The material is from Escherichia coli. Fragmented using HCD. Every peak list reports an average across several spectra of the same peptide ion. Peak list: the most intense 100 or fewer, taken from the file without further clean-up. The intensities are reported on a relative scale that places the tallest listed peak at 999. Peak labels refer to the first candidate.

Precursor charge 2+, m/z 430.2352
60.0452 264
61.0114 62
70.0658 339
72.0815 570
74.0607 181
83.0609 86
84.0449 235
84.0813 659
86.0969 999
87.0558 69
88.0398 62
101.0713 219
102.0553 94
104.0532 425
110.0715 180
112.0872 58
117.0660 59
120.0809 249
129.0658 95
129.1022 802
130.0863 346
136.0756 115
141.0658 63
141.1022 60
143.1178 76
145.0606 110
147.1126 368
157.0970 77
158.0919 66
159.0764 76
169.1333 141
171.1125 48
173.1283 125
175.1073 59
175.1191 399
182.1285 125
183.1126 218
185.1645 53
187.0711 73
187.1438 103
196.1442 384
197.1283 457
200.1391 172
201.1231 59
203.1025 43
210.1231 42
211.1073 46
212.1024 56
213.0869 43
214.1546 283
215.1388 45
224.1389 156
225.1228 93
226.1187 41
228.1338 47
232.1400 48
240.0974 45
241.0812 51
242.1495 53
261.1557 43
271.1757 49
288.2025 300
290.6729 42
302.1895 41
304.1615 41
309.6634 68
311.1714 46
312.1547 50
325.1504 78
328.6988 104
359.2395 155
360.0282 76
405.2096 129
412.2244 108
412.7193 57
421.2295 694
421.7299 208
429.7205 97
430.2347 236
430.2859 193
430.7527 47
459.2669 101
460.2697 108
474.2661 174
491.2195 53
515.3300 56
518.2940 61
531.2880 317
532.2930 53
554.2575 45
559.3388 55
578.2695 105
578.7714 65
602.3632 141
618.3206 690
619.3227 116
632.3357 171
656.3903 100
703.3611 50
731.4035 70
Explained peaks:
175.1191 y1 +R
288.2025 y2 +L
474.2661 y4 +GE
531.2880 y5 +G
618.3206 y6 +S
309.6634 y6^2
731.4035 y7 +L
242.1495 b2 +QL
158.0919 y1-NH3
271.1757 y2-NH3
224.1389 b2-H2O
225.1228 b2-NH3
311.1714 b3-H2O
312.1547 b3-NH3
554.2575 b6-H2O
101.0713 a1
214.1546 a2
421.2295 parent-H2O^2
430.2347 parent^2
60.0452 S immonium
84.0449 E-H2O immonium
86.0969 L/I immonium
102.0553 E immonium
112.0872 R-NH3 immonium
421.7299 parent-H2O^2 iso1
532.2930 y5 iso1
619.3227 y6 iso1
Top hit: QLSGGELR
Confidence: 99%
Monoisotopic mass: 858.4559 Da; Share of listed intensity explained: 38%; Bond coverage: 6 of 7; Residues whose order the peaks leave open: G5-E6